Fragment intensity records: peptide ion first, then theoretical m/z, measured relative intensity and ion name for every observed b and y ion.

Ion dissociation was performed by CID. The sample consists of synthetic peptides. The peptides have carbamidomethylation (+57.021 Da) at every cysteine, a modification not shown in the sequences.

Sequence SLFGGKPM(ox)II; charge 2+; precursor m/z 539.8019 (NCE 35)
201.123	21	b2
245.186	4	y2
309.188	1	y5++
348.192	16	b3
366.210	1	y7++
392.221	1	y3
405.213	6	b4
417.713	3	b8++
439.744	100	y8++
462.235	5	b5
474.255	44	b9++
489.274	8	y4
496.286	2	y9++
590.330	6	b6
617.369	3	y5
674.391	13	y6
687.382	1	b7
731.412	41	y7
834.418	8	b8
878.480	69	y8
947.502	7	b9
991.565	1	y9

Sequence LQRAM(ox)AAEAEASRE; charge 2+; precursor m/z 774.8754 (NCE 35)
242.150	4	b2
304.162	3	y2
391.194	7	y3
398.251	13	b3
444.224	4	b8++
462.231	83	y4
469.288	6	b4
479.742	2	b9++
540.735	1	y10++
544.264	2	b10++
579.782	2	b11++
591.273	8	y5
616.324	4	b5
623.298	6	b12++
654.304	10	y12++
662.310	100	y6
687.361	14	b6
701.349	42	b13++
718.333	3	y13++
758.398	56	b7
791.353	8	y7
862.390	19	y8
887.440	54	b8
933.427	20	y9
958.477	10	b9
1080.463	4	y10
1087.520	77	b10
1151.500	16	y11
1158.557	9	b11
1245.589	3	b12
1307.601	1	y12

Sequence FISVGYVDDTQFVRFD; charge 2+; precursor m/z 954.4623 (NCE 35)
281.113	1	y2
348.192	4	b3
437.214	100	y3
447.260	2	b4
504.282	3	b5
514.246	1	y8++
536.283	36	y4
621.293	5	y10++
667.345	7	b6
683.351	49	y5
731.336	6	y12++
766.413	9	b7
780.870	16	y13++
811.410	17	y6
814.409	51	b14++
824.386	20	y14++
881.440	11	b8
887.944	32	b15++
912.457	26	y7
996.467	9	b9
1027.484	25	y8
1097.515	6	b10
1142.511	89	y9
1225.573	14	b11
1241.580	72	y10
1372.642	10	b12
1404.643	27	y11
1461.664	67	y12
1471.710	44	b13
1560.733	11	y13
1627.812	4	b14
1647.765	15	y14
1760.849	1	y15

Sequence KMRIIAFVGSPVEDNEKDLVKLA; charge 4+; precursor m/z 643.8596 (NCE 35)
203.139	2	y2
214.809	1	b5+++
215.655	1	y4++
238.488	1	b6+++
260.143	1	b2
262.841	1	y7+++
265.168	1	b4++
272.197	1	y5++
321.710	2	b5++
331.234	5	y3
339.541	1	b9+++
343.869	1	y9+++
357.228	3	b6++
368.551	1	b10+++
382.212	1	y10+++
393.758	1	y7++
400.902	1	b11+++
425.226	1	y11+++
430.762	19	b7++
433.925	1	b12+++
458.249	4	y12+++
476.939	1	b13+++
480.297	46	b8++
490.600	29	y13+++
508.807	6	b9++
515.282	6	b14+++
515.301	6	y9++
519.610	9	y14+++
529.328	4	b4
538.618	3	y15+++
543.386	9	y5
552.323	22	b10++
553.296	7	b15+++
571.640	3	y16+++
572.814	6	y10++
596.310	1	b16+++
600.850	6	b11++
620.663	3	y17+++
637.335	2	y11++
639.008	1	b17+++
644.342	1	y18+++
650.384	2	b12++
658.413	3	y6
677.351	5	b18+++
686.870	5	y12++
713.449	7	b6
714.905	6	b13++
719.732	1	y20+++
735.396	59	y13++
772.419	7	b14++
778.912	18	y14++
786.508	3	y7
790.767	9	b21+++
807.423	100	y15++
815.445	10	y22+++
828.461	2	b22+++
829.440	2	b15++
856.957	19	y16++
860.518	10	b7
893.961	3	b16++
915.551	1	y8
930.491	5	y17++
959.586	5	b8
966.010	2	y18++
1015.522	2	b18++
1016.607	3	b9
1022.552	1	y19++
1029.594	1	y9
1072.064	4	b19++
1103.639	3	b10
1121.599	16	b20++
1144.621	1	y10
1157.144	1	y21++
1185.646	1	b21++
1200.692	1	b11
1222.665	1	y22++
1273.663	1	y11
1372.732	1	y12
1543.830	1	b14
1613.838	1	y15

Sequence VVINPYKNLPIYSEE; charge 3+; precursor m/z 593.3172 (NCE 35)
199.144	6	b2
277.103	7	y2
312.228	5	b3
364.135	17	y3
426.271	10	b4
464.766	21	b8++
521.308	54	b9++
523.324	24	b5
527.198	48	y4
546.782	21	y9++
569.835	30	b10++
626.377	44	b11++
628.314	5	y10++
640.282	8	y5
686.387	8	b6
707.908	80	b12++
737.335	52	y6
751.424	39	b13++
790.404	19	y13++
814.482	9	b7
815.946	100	b14++
850.419	4	y7
928.525	12	b8
964.462	2	y8
1041.609	10	b9
1092.557	2	y9
1251.746	3	b11
1414.809	1	b12

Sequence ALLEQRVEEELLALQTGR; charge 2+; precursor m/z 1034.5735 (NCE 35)
298.213	1	b3
333.188	2	y3
427.255	3	b4
461.247	8	y4
555.314	3	b5
565.314	1	y10++
574.331	10	y5
599.309	7	b10++
645.368	23	y6
655.851	2	b11++
679.370	1	y12++
711.415	14	b6
712.393	5	b12++
757.420	5	y13++
758.452	19	y7
804.454	3	b14++
810.483	6	b7
821.450	100	y14++
868.483	2	b15++
871.536	34	y8
885.971	4	y15++
919.007	1	b16++
939.526	39	b8
942.513	6	y16++
947.518	1	b17++
999.055	6	y17++
1000.579	48	y9
1068.568	31	b9
1129.621	48	y10
1197.611	29	b10
1258.664	25	y11
1310.695	15	b11
1357.732	27	y12
1423.779	18	b12
1494.816	17	b13
1513.833	1	y13
1607.900	17	b14
1735.959	7	b15
1837.007	1	b16
1884.019	1	y16
1894.028	4	b17

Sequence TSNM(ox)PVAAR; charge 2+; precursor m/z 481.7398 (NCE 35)
175.119	16	y1
189.087	6	b2
208.634	1	y4++
246.156	6	y2
257.161	2	y5++
303.130	6	b3
317.193	14	y3
330.679	1	y6++
387.700	50	y7++
416.262	4	y4
431.216	12	y8++
450.165	100	b4
513.314	54	y5
646.286	6	b6
660.350	8	y6
717.324	4	b7
774.393	8	y7
788.361	3	b8
861.425	1	y8

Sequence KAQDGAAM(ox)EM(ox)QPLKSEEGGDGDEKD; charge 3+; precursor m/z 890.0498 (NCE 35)
262.140	1	y2
282.119	1	y5++
286.145	1	b6++
328.198	3	b3
368.143	1	y7++
391.182	16	y3
395.182	1	b8++
443.225	40	b4
459.703	1	b9++
500.246	1	b5
506.209	1	y4
533.221	3	b10++
563.231	26	y5
569.213	1	y11++
571.283	4	b6
597.250	2	b11++
633.260	4	y12++
642.321	8	b7
678.258	2	y6
702.318	2	b13++
735.279	4	y7
738.328	14	y14++
766.366	2	b14++
789.356	4	b8
792.301	17	y8
802.358	3	y15++
809.882	4	b15++
874.403	8	b16++
875.875	8	y16++
918.399	6	b9
921.343	9	y9
938.924	12	b17++
967.435	2	b18++
995.946	4	b19++
1013.914	5	y18++
1049.433	8	y19++
1050.386	16	y10
1053.459	44	b20++
1065.434	5	b10
1081.970	38	b21++
1084.952	1	y20++
1113.462	100	y21++
1137.418	22	y11
1139.484	72	b22++
1170.976	12	y22++
1193.493	11	b11
1204.005	33	b23++
1235.005	2	y23++
1265.513	4	y12
1270.524	18	y24++
1290.545	1	b12
1378.597	1	y13
1403.629	4	b13
1475.650	7	y14
1531.724	1	b14
1603.708	1	y15
1618.756	1	b15
1750.744	1	y16
1879.786	1	y17
1933.863	1	b18

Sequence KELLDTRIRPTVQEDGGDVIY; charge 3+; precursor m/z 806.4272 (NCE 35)
258.145	1	b2
295.165	3	y2
300.174	1	b5++
371.229	1	b3
394.234	1	y3
428.748	1	b7++
484.313	1	b4
485.290	1	b8++
509.261	1	y4
563.341	1	b9++
566.282	1	y5
599.340	7	b5
611.867	1	b10++
623.304	1	y6
662.391	1	b11++
700.388	1	b6
711.925	2	b12++
724.854	1	y13++
775.954	2	b13++
781.396	1	y14++
840.476	2	b14++
867.373	1	y8
897.989	9	b15++
909.971	15	y16++
926.500	1	b16++
955.010	2	b17++
967.484	1	y17++
969.573	1	b8
995.432	1	y9
1012.524	24	b18++
1024.026	1	y18++
1062.058	100	b19++
1080.568	3	y19++
1094.500	1	y10
1118.600	41	b20++
1125.674	1	b9
1145.090	12	y20++
1222.727	1	b10
1292.600	1	y12
1448.702	1	y13

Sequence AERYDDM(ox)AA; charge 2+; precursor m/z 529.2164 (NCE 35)
161.092	7	y2
201.087	3	b2
308.127	3	y3
357.188	5	b3
375.656	1	b6++
423.154	4	y4
429.177	1	y7++
449.174	29	b7++
484.693	100	b8++
493.698	6	y8++
520.251	40	b4
538.181	1	y5
635.278	7	b5
701.245	4	y6
750.305	6	b6
857.346	4	y7
897.341	31	b7
968.378	1	b8
986.388	1	y8

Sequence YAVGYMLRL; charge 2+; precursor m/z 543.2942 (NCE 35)
235.108	58	b2
288.203	14	y2
334.176	24	b3
348.199	2	y5++
376.710	1	y6++
391.198	10	b4
401.287	18	y3
426.244	31	y7++
461.763	2	y8++
477.747	87	b8++
532.328	37	y4
554.261	10	b5
685.301	8	b6
695.391	27	y5
752.412	100	y6
798.385	9	b7
851.481	77	y7
922.518	4	y8
954.487	8	b8

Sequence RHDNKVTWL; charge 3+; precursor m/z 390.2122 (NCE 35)
132.102	11	y1
147.587	1	b2++
205.101	5	b3++
262.122	3	b4++
294.167	6	b2
318.181	6	y2
323.700	1	y5++
326.170	5	b5++
380.721	1	y6++
409.194	7	b3
419.229	3	y3
426.228	9	b7++
438.235	1	y7++
518.297	5	y4
519.267	100	b8++
523.237	2	b4
646.392	1	y5
651.332	1	b5
750.401	1	b6
760.435	2	y6
851.448	1	b7
875.462	1	y7

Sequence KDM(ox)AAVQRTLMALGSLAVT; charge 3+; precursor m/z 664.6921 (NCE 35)
196.086	1	b3++
219.134	2	y2
244.129	1	b2
267.123	1	b5++
290.171	1	y3
316.657	1	b6++
391.165	1	b3
403.255	1	y4
462.202	1	b4
490.287	1	y5
509.261	1	b9++
533.239	1	b5
547.309	2	y6
616.855	2	y12++
631.323	4	b11++
632.307	2	b6
666.842	1	b12++
680.884	1	y13++
723.384	10	b13++
730.419	1	y14++
731.430	1	y8
751.895	2	b14++
760.366	1	b7
795.411	8	b15++
801.456	1	y16++
851.953	23	b16++
862.470	4	y9
874.974	1	y17++
887.471	100	b17++
916.467	1	b8
932.487	1	y18++
937.005	70	b18++
975.554	1	y10
1017.515	1	b9
1076.602	1	y11
1130.599	1	b10
1232.703	1	y12
1261.639	1	b11
1332.676	1	b12
1445.760	1	b13
1459.830	1	y14
1502.782	1	b14
1530.867	1	y15